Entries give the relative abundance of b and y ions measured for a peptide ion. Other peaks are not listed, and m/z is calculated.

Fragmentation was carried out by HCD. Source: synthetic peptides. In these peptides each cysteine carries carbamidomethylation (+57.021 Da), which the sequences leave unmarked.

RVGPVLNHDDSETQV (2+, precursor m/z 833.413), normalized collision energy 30
-----
  246.145; 159 <y2>
  256.177; 134 <b2>
  347.193; 171 <y3>
  494.770; 293 <b9++>
  509.319; 256 <b5>
  552.283; 463 <b10++>
  595.799; 415 <b11++>
  622.404; 329 <b6>
  660.321; 1000 <b12++>
  710.844; 866 <b13++>
  736.446; 415 <b7>
  774.874; 963 <b14++>
  873.505; 244 <b8>
  988.532; 183 <b9>
  1044.423; 85 <y9>
  1103.559; 256 <b10>
  1157.507; 61 <y10>
  1319.634; 305 <b12>
  1420.682; 146 <b13>
-----

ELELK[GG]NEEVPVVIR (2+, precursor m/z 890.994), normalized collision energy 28
-----
  175.119; 200 <y1>
  288.203; 130 <y2>
  372.177; 200 <b3>
  387.271; 140 <y3>
  485.261; 60 <b4>
  583.393; 1000 <y5>
  648.867; 170 <y10++>
  682.461; 190 <y6>
  705.409; 170 <y11++>
  727.398; 140 <b5>
  769.930; 100 <y12++>
  811.504; 230 <y7>
  940.546; 250 <y8>
  970.484; 50 <b7>
  1054.589; 810 <y9>
  1099.527; 30 <b8>
  1198.595; 170 <b9>
  1296.727; 250 <y10>
  1409.811; 80 <y11>
  1493.785; 30 <b12>
-----

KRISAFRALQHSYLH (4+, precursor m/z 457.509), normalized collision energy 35
-----
  156.077; 1000 <y1>
  269.161; 180 <y2>
  285.203; 20 <b2>
  328.661; 110 <y5++>
  391.240; 20 <b10+++>
  430.267; 80 <b7++>
  432.224; 80 <y3>
  436.926; 100 <b11+++>
  465.785; 70 <b8++>
  465.937; 190 <b12+++>
  514.944; 20 <y13+++>
  519.256; 260 <y4>
  522.327; 270 <b9++>
  557.986; 40 <b14+++>
  586.357; 980 <b10++>
  654.886; 70 <b11++>
  656.315; 50 <y5>
  698.402; 40 <b12++>
  771.912; 20 <y13++>
  779.934; 40 <b13++>
-----

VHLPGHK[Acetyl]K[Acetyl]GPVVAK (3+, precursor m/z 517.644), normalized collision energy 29
-----
  147.113; 90 <y1>
  218.150; 140 <y2>
  237.135; 560 <b2>
  317.218; 50 <y3>
  350.219; 300 <b3>
  406.232; 30 <b7++>
  455.790; 70 <y8++>
  491.285; 40 <b8++>
  513.340; 20 <y5>
  519.796; 70 <b9++>
  524.319; 80 <y9++>
  552.830; 60 <y10++>
  568.322; 50 <b10++>
  570.361; 80 <y6>
  601.356; 1000 <y11++>
  617.856; 180 <b11++>
  641.352; 20 <b6>
  657.898; 790 <y12++>
  667.391; 70 <b12++>
  702.909; 20 <b13++>
  726.428; 20 <y13++>
  740.466; 80 <y7>
  910.572; 60 <y8>
-----

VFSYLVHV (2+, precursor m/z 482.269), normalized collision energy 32
-----
  118.086; 50 <y1>
  247.144; 220 <b2>
  255.145; 1000 <y2>
  334.176; 30 <b3>
  354.214; 270 <y3>
  423.729; 20 <b7++>
  467.298; 110 <y4>
  630.361; 100 <y5>
  717.393; 520 <y6>
  846.451; 60 <b7>
  864.461; 150 <y7>
-----

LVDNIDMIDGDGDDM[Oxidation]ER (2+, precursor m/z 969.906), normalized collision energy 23
-----
  213.160; 95 <b2>
  442.230; 190 <b4>
  555.314; 381 <b5>
  670.341; 190 <b6>
  738.272; 238 <y6>
  801.381; 143 <b7>
  863.830; 143 <y15++>
  910.321; 571 <y8>
  914.465; 238 <b8>
  1025.348; 1000 <y9>
  1029.492; 143 <b9>
  1138.432; 571 <y10>
  1269.472; 333 <y11>
  1384.499; 857 <y12>
  1726.653; 95 <y15>
-----

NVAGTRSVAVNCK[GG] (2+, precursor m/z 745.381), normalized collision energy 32
-----
  214.119; 230 <b2>
  261.156; 450 <y1>
  285.156; 70 <b3>
  421.186; 560 <y2>
  535.229; 310 <y3>
  599.326; 50 <b6>
  634.298; 60 <y4>
  638.825; 40 <y11++>
  686.358; 60 <b7>
  688.359; 470 <y12++>
  705.335; 70 <y5>
  785.426; 210 <b8>
  856.464; 410 <b9>
  955.532; 1000 <b10>
  1047.536; 40 <y8>
  1069.575; 590 <b11>
  1148.584; 40 <y9>
  1205.606; 170 <y10>
  1229.606; 180 <b12>
  1276.643; 350 <y11>
-----

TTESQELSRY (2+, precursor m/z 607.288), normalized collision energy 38
-----
  182.081; 40 <y1>
  203.103; 460 <b2>
  332.145; 40 <b3>
  338.182; 110 <y2>
  419.177; 20 <b4>
  425.214; 390 <y3>
  538.298; 560 <y4>
  547.236; 30 <b5>
  667.341; 570 <y5>
  795.400; 360 <y6>
  882.432; 1000 <y7>
  1011.474; 740 <y8>
  1112.522; 80 <y9>
-----

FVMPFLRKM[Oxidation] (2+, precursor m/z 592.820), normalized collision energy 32
-----
  166.053; 60 <y1>
  247.144; 690 <b2>
  294.148; 20 <y2>
  355.705; 30 <y5++>
  378.185; 20 <b3>
  404.231; 590 <y6++>
  450.249; 30 <y3>
  469.751; 330 <y7++>
  519.285; 10 <y8++>
  563.333; 80 <y4>
  710.402; 150 <y5>
  807.455; 1000 <y6>
  938.495; 330 <y7>
  1019.586; 10 <b8>
  1037.563; 20 <y8>
-----

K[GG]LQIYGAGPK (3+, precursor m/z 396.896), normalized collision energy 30
-----
  147.113; 60 <y1>
  186.616; 10 <y4++>
  242.648; 30 <b3++>
  244.166; 310 <y2>
  296.658; 70 <y6++>
  301.187; 430 <y3>
  356.229; 310 <b2>
  372.224; 200 <y4>
  429.246; 1000 <y5>
  484.288; 600 <b3>
  592.309; 960 <y6>
  597.372; 190 <b4>
  705.393; 460 <y7>
  833.452; 30 <y8>
-----

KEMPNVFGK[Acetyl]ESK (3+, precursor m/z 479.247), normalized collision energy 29
-----
  147.113; 50 <y1>
  258.145; 60 <b2>
  300.644; 40 <b5++>
  350.178; 20 <b6++>
  369.195; 120 <y6++>
  389.185; 160 <b3>
  486.238; 30 <b4>
  524.277; 20 <y9++>
  533.293; 100 <y4>
  590.314; 1000 <y5>
  600.281; 570 <b5>
  699.349; 490 <b6>
  737.383; 450 <y6>
  836.451; 30 <y7>
-----

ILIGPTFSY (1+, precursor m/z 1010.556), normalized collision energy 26
-----
  227.175; 70 <b2>
  269.113; 10 <y2>
  340.259; 10 <b3>
  397.281; 40 <b4>
  416.182; 90 <y3>
  494.334; 10 <b5>
  517.229; 10 <y4>
  595.381; 80 <b6>
  614.282; 610 <y5>
  671.304; 1000 <y6>
  742.450; 250 <b7>
  784.388; 540 <y7>
  829.482; 120 <b8>
  897.472; 50 <y8>
-----

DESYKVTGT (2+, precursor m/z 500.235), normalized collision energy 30
-----
  120.066; 310 <y1>
  177.087; 220 <y2>
  245.077; 1000 <b2>
  278.135; 50 <y3>
  332.109; 150 <b3>
  377.203; 40 <y4>
  378.200; 10 <y7++>
  495.172; 20 <b4>
  505.298; 280 <y5>
  623.267; 20 <b5>
  668.361; 280 <y6>
  722.336; 130 <b6>
  755.393; 800 <y7>
  823.383; 110 <b7>
  880.405; 50 <b8>
-----